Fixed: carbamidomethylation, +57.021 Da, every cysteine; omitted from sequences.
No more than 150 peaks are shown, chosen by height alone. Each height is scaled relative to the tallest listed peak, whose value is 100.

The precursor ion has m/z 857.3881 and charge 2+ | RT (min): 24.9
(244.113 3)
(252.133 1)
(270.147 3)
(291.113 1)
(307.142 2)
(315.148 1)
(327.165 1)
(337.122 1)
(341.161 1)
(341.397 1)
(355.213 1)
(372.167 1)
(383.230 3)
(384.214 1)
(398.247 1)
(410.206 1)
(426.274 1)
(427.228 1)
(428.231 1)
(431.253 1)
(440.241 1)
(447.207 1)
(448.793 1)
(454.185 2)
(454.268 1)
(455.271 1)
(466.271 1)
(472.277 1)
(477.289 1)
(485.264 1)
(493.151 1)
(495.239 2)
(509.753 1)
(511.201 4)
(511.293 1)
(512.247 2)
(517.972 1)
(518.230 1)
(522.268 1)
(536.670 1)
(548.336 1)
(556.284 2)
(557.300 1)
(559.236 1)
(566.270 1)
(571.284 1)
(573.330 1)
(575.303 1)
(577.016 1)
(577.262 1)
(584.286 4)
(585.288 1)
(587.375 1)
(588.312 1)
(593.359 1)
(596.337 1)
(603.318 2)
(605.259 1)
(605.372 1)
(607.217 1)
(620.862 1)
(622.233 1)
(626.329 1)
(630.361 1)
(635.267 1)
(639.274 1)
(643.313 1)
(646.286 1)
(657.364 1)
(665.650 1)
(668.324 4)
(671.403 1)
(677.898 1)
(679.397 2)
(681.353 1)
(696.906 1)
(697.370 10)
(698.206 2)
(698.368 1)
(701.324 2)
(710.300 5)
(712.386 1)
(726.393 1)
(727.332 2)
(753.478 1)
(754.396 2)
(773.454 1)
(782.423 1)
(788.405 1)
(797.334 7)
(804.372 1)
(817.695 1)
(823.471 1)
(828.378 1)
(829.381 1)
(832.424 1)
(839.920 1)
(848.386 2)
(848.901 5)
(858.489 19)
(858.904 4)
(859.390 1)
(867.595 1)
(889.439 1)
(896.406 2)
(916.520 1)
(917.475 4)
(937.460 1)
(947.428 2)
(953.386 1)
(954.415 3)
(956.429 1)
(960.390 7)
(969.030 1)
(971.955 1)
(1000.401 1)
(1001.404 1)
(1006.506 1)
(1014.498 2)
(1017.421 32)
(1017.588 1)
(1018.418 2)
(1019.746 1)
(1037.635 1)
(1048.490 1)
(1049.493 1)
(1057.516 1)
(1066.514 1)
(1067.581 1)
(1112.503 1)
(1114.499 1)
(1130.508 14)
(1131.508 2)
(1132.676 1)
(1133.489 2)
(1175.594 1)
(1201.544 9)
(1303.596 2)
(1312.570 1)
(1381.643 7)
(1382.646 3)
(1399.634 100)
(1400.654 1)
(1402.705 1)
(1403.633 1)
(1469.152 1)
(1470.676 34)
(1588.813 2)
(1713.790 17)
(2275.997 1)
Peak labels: 307.142 [y_2], 454.185 [y_3], 511.201 [y_4], 639.274 [y_5], 710.300 [y_6], 797.334 [y_7], 960.390 [y_8], 1017.421 [y_9], 1130.508 [y_10], 1201.544 [y_11], 1399.634 [y_13], 1470.676 [y_14], 244.113 [b_2], 315.148 [b_3], 584.286 [b_6], 697.370 [b_7], 754.396 [b_8], 917.475 [b_9], 447.207 [y_4-64], 622.233 [y_5-17], 1000.401 [y_9-17], 1112.503 [y_10-18], 1381.643 [y_13-18], 727.332 [y_14-17(2+)], 495.239 [b_5-18], 566.270 [b_6-18], 1057.516 [b_11-18], 726.393 [a_8], 848.386 [p-18(2+)], 1713.790 [p], 270.147 [internal APT], 383.230 [internal PTAI], 603.318 [internal PTAIGY], 585.288 [b_6 isotope], 698.368 [b_7 isotope], 1001.404 [y_9-17 isotope], 1018.418 [y_9 isotope], 1131.508 [y_10 isotope], 1382.646 [y_13-18 isotope]
ID: GWAPTAIGYSAQGM(ox)CK (confident, 99%)
Chemical formula: C74H112N20O23S2 | Monoisotopic mass: 1712.7651 Da | Precursor error: -2.0 ppm | Matched intensity: 69% | Backbone bonds with an ion: 12 of 15 | Precursor neutral mass: 1712.762 Da | Order not shown by the fragments: G1-W2, P4-T5, C15-K16

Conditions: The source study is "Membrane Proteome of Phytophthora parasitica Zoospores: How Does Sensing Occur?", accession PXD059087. Species: Phytophthora nicotianae. Sample details: material: zoospore flagella membrane fraction; time: zoospore stage; medium: V8 liquid medium, then 2% water agar for 7 days, zoospores released in water; extract: membrane-enriched (Mem-PER), SDS-PAGE gel band in-gel tryptic digest. The digesting enzyme was trypsin. MS instrument: timsTOF Pro.